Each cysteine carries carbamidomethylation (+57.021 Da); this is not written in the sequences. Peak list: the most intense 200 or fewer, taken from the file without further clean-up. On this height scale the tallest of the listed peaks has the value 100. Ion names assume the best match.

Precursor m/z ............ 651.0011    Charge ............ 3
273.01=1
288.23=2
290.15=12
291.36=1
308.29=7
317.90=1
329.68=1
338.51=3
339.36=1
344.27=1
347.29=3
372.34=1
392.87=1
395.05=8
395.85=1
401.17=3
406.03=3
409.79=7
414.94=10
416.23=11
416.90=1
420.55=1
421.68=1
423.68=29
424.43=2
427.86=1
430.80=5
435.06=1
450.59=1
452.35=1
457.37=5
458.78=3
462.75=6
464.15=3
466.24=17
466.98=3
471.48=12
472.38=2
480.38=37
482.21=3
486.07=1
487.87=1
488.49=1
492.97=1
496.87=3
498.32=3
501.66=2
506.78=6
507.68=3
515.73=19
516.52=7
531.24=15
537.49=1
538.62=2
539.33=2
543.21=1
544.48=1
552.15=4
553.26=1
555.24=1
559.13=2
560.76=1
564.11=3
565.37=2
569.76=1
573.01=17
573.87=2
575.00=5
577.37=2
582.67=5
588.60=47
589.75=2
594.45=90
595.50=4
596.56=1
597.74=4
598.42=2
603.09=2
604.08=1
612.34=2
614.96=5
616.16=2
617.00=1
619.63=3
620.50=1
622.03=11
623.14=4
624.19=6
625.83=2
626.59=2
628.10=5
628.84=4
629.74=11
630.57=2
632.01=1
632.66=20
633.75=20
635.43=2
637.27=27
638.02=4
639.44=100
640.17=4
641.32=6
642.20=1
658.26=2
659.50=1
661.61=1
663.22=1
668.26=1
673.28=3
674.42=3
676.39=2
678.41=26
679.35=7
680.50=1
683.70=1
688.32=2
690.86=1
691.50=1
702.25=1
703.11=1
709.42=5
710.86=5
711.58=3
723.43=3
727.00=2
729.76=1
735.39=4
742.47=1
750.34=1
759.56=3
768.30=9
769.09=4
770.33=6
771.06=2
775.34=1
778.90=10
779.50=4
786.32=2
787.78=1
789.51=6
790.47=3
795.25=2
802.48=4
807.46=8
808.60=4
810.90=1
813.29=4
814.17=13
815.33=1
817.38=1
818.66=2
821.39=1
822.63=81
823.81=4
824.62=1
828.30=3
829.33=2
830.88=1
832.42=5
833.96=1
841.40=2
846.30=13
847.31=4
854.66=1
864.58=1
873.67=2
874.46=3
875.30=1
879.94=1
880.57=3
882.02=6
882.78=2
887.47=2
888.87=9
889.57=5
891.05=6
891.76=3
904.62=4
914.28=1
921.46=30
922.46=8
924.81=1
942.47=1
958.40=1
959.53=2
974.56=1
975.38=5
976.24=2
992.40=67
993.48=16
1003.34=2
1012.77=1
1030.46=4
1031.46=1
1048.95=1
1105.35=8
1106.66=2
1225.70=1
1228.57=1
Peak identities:
288.23  y2
416.23  y3
531.24  y4
678.41  y5
807.46  y6
921.46  y7
992.40  y8
622.03  y10++
735.39  y12++
778.90  y13++
822.63  y14++
594.45  y15+++
482.21  b5
709.42  b7
846.30  b8
423.68  b8++
480.38  b9++
1030.46  b10
515.73  b10++
573.01  b11++
637.27  b12++
710.86  b13++
768.30  b14++
888.87  b16++
290.15  b3-H2O
464.15  b5-H2O
471.48  b9-H2O++
414.94  y10+++ or b8-H2O++
679.35  y5 M+1
808.60  y6 M+1
847.31  b8 M+1
922.46  y7 M+1
993.48  y8 M+1
1031.46  b10 M+1
Assignment: GLHSSLNHLANEFDQIR
Certainty: confident
Mods: none; Monoisotopic mass: 1949.9708 Da; Precursor error: +5.5 ppm; Protein match: Mitochondrial processing peptidase (Os01g0191500, A0A8J8Y727); Protein positions: 349-365; Organism: Oryza sativa; Precursor neutral mass: 1949.981 Da

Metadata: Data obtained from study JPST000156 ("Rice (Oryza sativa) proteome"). The sample analysed here came from Oryza sativa. Sample details: material: undifferentiated cultured cells; extract: tryptic digest; fraction: IEF fraction 4. Digest: trypsin. These spectra were measured on LTQ Orbitrap. MS2 resolution: low (0.5 m/z tolerance).